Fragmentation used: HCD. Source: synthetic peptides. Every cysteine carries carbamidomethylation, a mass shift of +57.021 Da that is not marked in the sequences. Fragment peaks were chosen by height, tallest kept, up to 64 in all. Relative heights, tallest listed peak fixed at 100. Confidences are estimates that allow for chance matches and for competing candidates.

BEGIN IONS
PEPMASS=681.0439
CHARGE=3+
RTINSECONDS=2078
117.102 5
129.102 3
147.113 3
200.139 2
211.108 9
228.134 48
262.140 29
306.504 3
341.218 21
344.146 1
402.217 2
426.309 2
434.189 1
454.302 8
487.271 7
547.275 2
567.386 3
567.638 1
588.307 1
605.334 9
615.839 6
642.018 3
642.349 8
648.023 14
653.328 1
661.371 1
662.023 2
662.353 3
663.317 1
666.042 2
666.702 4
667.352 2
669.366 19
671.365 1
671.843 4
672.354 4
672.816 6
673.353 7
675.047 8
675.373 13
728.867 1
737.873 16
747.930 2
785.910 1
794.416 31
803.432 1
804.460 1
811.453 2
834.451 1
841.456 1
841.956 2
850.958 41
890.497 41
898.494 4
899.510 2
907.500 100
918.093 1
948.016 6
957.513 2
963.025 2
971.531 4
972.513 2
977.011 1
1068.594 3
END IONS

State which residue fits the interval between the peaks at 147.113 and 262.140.
A gap of 115.027 fits aspartate (D), residue mass 115.027.

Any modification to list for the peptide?
No modifications to list.

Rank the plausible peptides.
{"VQLLIEDKEGIKQLGDDK": "almost certain"}

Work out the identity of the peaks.
ion	m/z
y(1)+	147.113
y(2)+	262.140
y(4)+	434.189
y(5)+	547.275
y(7)+	803.432
y(7)++	402.217
y(9)++	487.271
y(11)++	615.839
y(12)++	673.353
y(13)++	737.873
y(14)++	794.416
y(15)++	850.958
y(15)+++	567.638
y(16)++	907.500
y(16)+++	605.334
y(17)++	971.531
y(17)+++	648.023
b(2)+	228.134
b(3)+	341.218
b(4)+	454.302
b(5)+	567.386
b(7)+	811.453
b(9)+	1068.594
b(13)++	747.930
b(16)++	890.497
b(17)++	948.016
y(1)-H2O+	129.102
y(8)-H2O+	898.494
y(13)-H2O++	728.867
y(15)-H2O++	841.956
b(2)-NH3+	211.108
a(2)+	200.139
a(4)+	426.309
precursor-H2O+++	675.047
precursor-NH3+++	675.373